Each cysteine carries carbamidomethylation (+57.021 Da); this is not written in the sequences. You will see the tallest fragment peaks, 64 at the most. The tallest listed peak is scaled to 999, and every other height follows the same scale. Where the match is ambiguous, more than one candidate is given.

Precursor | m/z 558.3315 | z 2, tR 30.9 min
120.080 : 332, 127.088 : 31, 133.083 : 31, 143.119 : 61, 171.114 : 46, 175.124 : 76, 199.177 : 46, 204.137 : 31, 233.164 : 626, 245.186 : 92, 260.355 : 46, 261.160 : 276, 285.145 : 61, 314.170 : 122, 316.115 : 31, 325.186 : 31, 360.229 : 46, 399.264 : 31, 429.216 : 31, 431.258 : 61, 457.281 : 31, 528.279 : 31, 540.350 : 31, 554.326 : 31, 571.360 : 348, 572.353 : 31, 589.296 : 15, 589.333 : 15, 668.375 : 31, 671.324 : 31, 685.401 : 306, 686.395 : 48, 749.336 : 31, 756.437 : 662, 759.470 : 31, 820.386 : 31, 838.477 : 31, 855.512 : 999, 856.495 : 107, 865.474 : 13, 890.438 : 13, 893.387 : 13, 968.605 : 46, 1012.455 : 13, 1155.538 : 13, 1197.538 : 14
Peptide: FIVANPLSVR
Conf.: 99%
Chemical formula: C52H86N14O13; Monoisotopic mass: 1114.6499 Da; Mass error: -1.3 ppm; Share of listed intensity explained: 79%; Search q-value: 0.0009; Protein: Trafficking protein particle complex subunit 13 (LOC101501517, A0A1S2YHV6); Order taken from the database: P6-R10
Identified fragments:
120.080 : 332 immonium F, 127.088 : 31 ?, 133.083 : 31 ?, 143.119 : 61 internal VA-CO, 171.114 : 46 internal VA, 175.124 : 76 ?, 199.177 : 46 ?, 204.137 : 31 ?, 233.164 : 626 a2, 245.186 : 92 ?, 260.355 : 46 ?, 261.160 : 276 b2, 285.145 : 61 ?, 314.170 : 122 ?, 316.115 : 31 ?, 325.186 : 31 internal NPL, 360.229 : 46 b3, 399.264 : 31 ?, 429.216 : 31 ?, 431.258 : 61 b4, 457.281 : 31 y4-NH3, 528.279 : 31 b5-NH3, 540.350 : 31 ?, 554.326 : 31 y5-NH3, 571.360 : 348 y5, 572.353 : 31 ?, 589.296 : 15 ?, 589.333 : 15 ?, 668.375 : 31 y6-NH3, 671.324 : 31 ?, 685.401 : 306 y6, 686.395 : 48 ?, 749.336 : 31 ?, 756.437 : 662 y7, 759.470 : 31 ?, 820.386 : 31 ?, 838.477 : 31 y8-NH3, 855.512 : 999 y8, 856.495 : 107 ?, 865.474 : 13 ?, 890.438 : 13 ?, 893.387 : 13 ?, 968.605 : 46 y9, 1012.455 : 13 ?, 1155.538 : 13 ?, 1197.538 : 14 ?

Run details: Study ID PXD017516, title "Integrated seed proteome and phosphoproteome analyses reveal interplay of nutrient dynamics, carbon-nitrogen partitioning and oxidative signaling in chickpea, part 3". Material from Cicer arietinum was analysed. Protease for the digest: trypsin. Instrument: TripleTOF 6600.